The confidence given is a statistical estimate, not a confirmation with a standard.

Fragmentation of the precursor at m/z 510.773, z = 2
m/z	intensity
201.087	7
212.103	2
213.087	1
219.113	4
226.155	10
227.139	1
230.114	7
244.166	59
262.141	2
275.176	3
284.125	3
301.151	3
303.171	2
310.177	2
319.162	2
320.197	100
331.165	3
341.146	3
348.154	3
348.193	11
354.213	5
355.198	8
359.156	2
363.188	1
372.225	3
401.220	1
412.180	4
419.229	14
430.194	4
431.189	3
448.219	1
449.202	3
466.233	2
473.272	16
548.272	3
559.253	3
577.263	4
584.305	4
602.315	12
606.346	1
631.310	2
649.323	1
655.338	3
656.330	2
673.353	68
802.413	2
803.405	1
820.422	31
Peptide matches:
1. K(lac)FAETQPK, 75%
Measured neutral mass: 1019.531 Da
Matched peaks:
* 201.09 = int AE
* 212.10 = int TQ-H2O
* 219.11 = int FA
* 226.16 = y2-H2O
* 227.14 = y2-NH3
* 230.11 = int TQ
* 244.17 = y2
* 320.20 = a2
* 331.17 = b2-NH3
* 341.15 = int ETQ-H2O
* 348.15 = int FAE
* 348.19 = b2
* 354.21 = y3-H2O
* 355.20 = y3-NH3
* 359.16 = int ETQ
* 372.23 = y3
* 401.22 = b3-H2O
* 419.23 = b3
* 430.19 = int AETQ
* 449.20 = int FAET
* 473.27 = y4
* 548.27 = b4
* 584.31 = y5-H2O
* 602.32 = y5
* 631.31 = b5-H2O
* 649.32 = b5
* 655.34 = y6-H2O
* 656.33 = y6-NH3
* 673.35 = y6
* 802.41 = y7-H2O
* 820.42 = y7

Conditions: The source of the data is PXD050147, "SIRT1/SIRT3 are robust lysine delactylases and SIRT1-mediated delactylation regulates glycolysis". The sample was sourced from Homo sapiens. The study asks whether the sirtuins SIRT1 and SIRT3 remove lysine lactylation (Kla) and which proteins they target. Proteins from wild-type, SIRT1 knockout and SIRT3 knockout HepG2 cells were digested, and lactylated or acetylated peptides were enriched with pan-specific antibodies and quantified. Recorded for this sample: strain: HepG2; material: cells; health: hepatoblastoma; genotype: SIRT1 knockout; extract: lysine lactylation peptide enrichment (pan anti-Kla). Proteolysis was carried out with trypsin. For these measurements the instrument was Q Exactive HF and fragmentation was done by HCD.